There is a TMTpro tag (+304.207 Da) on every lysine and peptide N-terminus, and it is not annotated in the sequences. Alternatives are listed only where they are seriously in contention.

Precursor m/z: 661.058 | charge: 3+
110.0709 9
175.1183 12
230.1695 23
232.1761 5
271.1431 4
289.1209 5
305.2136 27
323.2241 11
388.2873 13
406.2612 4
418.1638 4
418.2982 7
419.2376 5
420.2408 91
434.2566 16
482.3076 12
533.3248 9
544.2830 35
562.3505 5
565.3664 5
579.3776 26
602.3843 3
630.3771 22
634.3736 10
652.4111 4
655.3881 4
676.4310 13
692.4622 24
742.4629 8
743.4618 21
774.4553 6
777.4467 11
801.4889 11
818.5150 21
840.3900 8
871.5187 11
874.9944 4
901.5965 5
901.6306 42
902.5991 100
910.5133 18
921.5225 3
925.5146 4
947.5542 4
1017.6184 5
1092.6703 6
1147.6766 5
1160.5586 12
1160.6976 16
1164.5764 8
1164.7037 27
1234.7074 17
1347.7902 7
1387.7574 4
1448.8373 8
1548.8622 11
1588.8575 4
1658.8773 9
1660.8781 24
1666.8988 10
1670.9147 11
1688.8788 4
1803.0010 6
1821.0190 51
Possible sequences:
1) EVTISSLEPNRK, probability 90%
PTMs: only the fixed ones; Molecular formula: C74[13C]14H151N19[15N]4O27; Theoretical neutral mass: 1980.1501 Da; Share of listed intensity explained: 16%; Bond coverage: 8 of 11; Measured neutral mass: 1980.152 Da
Labelled peaks: 818.52 [y4] | 947.55 [y5] | 1147.68 [y7] | 1234.71 [y8] | 1347.79 [y9] | 1448.84 [y10] | 774.46 [y11²⁺] | 434.26 [b1] | 533.32 [b2] | 634.37 [b3] | 921.52 [b6] | 801.49 [y4-NH3] | 406.26 [a1] | 305.21 [whole tag]

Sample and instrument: Organism of origin: Mus musculus. The sample: strain: C57BL/6J; genotype: wild type; mixed in run: ages 6, 15, 24 and 30 months. Digest: trypsin. Recorded on Orbitrap Fusion Lumos.